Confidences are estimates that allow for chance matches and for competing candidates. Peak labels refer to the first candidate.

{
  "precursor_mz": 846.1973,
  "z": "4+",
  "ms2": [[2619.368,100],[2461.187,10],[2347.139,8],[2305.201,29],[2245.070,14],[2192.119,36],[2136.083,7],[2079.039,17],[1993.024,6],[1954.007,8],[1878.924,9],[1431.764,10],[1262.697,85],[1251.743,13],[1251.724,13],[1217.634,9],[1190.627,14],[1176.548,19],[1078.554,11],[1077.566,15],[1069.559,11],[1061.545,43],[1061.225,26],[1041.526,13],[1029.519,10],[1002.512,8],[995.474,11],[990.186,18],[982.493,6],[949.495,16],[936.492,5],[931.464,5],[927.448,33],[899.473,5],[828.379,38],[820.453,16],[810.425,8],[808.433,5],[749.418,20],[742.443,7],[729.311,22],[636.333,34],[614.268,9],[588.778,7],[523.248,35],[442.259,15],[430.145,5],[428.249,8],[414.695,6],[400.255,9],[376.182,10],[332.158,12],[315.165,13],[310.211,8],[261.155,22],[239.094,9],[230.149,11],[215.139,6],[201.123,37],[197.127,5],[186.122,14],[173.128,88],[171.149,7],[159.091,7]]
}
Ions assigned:
y22 2619.37
a2 173.13
b2 201.12
b18 2192.12
y4 523.25
y5 636.33
b19 2305.20
y26³⁺ 1061.23
y2 261.16
y6 749.42
b17 2079.04
y7 820.45
y8 949.50
y9 1077.57
y10 1190.63
b9-H2O 1069.56
y3 376.18
y12 1431.76
y16 1954.01
Top hit: SIVDYK(+57.02)PNLDLLEQQHQLIQEALIFDNK (confidence 0.35); or SIVDYKPNLDLLEQQH(+57.02)QLIQEALIFDNK (confidence 0.15); or SIVD(+57.02)YKPNLDLLEQQHQLIQEALIFDNK (confidence 0.10); or (+57.02)-SIVDYKPNLDLLEQQHQLIQEALIFDNK (confidence 0.10)

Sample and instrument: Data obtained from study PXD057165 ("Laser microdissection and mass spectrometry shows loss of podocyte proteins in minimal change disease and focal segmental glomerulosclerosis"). Biological source: Homo sapiens. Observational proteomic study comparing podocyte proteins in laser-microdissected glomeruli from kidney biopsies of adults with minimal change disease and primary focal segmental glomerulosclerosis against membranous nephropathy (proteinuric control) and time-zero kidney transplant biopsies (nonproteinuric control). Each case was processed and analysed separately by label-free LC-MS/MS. FFPE kidney sections on PEN slides, deparaffinized; glomeruli laser-microdissected; proteins extracted by heating at 98°C in Tris/zwittergent, reduced with TCEP, alkylated with iodoacetamide, digested with trypsin/LysC; label-free LC-MS/MS on Q Exactive. Conditions of this sample: material: kidney glomeruli (laser-microdissected, FFPE biopsy); clinical group: membranous nephropathy. The proteins had been digested by trypsin. Spectra were acquired on Q Exactive.